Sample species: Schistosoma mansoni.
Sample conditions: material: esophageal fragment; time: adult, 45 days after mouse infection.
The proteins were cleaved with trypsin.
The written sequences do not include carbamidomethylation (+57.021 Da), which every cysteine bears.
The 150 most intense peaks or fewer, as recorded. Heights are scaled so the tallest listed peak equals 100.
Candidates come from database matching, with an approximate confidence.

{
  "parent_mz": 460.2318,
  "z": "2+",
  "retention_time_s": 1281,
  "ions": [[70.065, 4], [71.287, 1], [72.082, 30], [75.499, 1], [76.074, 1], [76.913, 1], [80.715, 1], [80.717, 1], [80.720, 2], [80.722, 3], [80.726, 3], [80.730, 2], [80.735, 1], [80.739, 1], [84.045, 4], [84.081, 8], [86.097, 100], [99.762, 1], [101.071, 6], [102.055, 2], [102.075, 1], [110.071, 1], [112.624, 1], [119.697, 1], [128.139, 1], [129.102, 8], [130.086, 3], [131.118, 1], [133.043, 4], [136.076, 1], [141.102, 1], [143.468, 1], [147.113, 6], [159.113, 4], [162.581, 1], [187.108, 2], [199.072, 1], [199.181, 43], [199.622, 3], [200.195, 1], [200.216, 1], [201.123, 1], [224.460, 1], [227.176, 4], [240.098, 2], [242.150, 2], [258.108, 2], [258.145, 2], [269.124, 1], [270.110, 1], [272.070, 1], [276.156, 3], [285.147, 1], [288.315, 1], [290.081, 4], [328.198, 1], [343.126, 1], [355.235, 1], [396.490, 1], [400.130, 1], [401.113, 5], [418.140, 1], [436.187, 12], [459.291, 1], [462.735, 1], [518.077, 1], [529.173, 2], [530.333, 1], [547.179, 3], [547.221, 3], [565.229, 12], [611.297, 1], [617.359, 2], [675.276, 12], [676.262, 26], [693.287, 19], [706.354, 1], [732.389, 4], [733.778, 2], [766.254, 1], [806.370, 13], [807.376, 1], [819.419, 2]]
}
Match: LLQECEK
Est. probability: 99%
Mods: only the fixed ones
Formula: C38H66N10O14S
Calculated mass: 918.4481 Da
Mass error: +1.1 ppm
Bonds covered: 6 of 6
Measured neutral mass: 918.449 Da
Residues the ladder does not order: none
Peak assignments: 84.05 E-H2O immonium, 84.08 K-NH3 immonium, 86.10 L/I immonium, 101.07 Q immonium, 102.06 E immonium, 102.08 Q immonium M+1, 129.10 y1-H2O, 130.09 y1-NH3, 133.04 C(cam) immonium, 147.11 y1, 199.18 a2, 227.18 b2, 240.10 QE-H2O internal, 242.15 LQ internal, 258.11 QE internal, 258.15 y2-H2O, 272.07 EC-H2O internal, 276.16 y2, 290.08 EC internal, 355.24 b3, 400.13 QEC-H2O internal, 418.14 QEC internal, 436.19 y3, 547.18 QECE internal, 547.22 y4-H2O, 565.23 y4, 675.28 y5-H2O, 676.26 y5-NH3, 693.29 y5, 806.37 y6, 807.38 y6 M+1